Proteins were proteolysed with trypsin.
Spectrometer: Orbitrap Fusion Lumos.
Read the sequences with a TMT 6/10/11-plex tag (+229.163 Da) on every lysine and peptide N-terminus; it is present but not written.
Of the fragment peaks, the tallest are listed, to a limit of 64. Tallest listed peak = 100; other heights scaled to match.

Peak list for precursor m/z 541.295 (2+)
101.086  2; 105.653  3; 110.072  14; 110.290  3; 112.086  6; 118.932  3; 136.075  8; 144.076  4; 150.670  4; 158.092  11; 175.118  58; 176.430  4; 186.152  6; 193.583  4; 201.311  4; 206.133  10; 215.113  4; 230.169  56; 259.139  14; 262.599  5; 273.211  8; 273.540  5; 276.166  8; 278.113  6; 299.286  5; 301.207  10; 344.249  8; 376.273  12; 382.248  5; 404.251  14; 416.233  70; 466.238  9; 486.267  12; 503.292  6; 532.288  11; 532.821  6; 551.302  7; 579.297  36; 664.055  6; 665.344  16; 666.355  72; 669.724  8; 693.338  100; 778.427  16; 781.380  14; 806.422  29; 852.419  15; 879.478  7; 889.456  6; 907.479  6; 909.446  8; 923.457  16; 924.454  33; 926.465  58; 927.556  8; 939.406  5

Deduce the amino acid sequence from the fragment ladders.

Precursor at m/z 541.295 and 2+, hence neutral mass 1080.575 Da.

From the C-terminus, the y series, with water plus one proton (19.018) as its origin:
y1 175.118: +156.100 = R
y2 276.166: +101.048 = T
y4 503.292: +227.126 = a gap consistent with A + R, or L/I + N, or Q + V
y5 666.355: +163.063 = Y
y6 781.380: +115.025 = D
Last y -> MH+ (whole peptide): 300.20 = A with the terminal +229.16

From a start of one proton (1.007), the b ions read from the N-terminal end:
b1 301.207: +300.200 = A with the terminal +229.16
b2 416.233: +115.026 = D
b3 579.297: +163.064 = Y
b4 693.338: +114.041 = N
b5 806.422: +113.084 = L/I
Last b ion to MH+ minus water: 257.15 = a gap consistent with R + T

The peptide matched here is ADYNLTR; its mass is calculated as 1080.577 Da. These steps cannot tell L from I.

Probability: 0.99
Fragment annotation:
* 693.338 = b4
* 666.355 = y5
* 416.233 = b2
* 175.118 = y1
* 230.169 = cleaved tag
* 579.297 = b3
* 806.422 = b5
* 665.344 = a4
* 778.427 = a5
* 781.380 = y6
* 259.139 = y2-NH3
* 486.267 = y4-NH3
* 158.092 = y1-NH3
* 532.288 = p-H2O²⁺
* 301.207 = b1
* 136.075 = imm Y
* 276.166 = y2
* 273.211 = a1
* 551.302 = a3
* 503.292 = y4
* 278.113 = YN internal
* 889.456 = b6-H2O
* 112.086 = imm R-NH3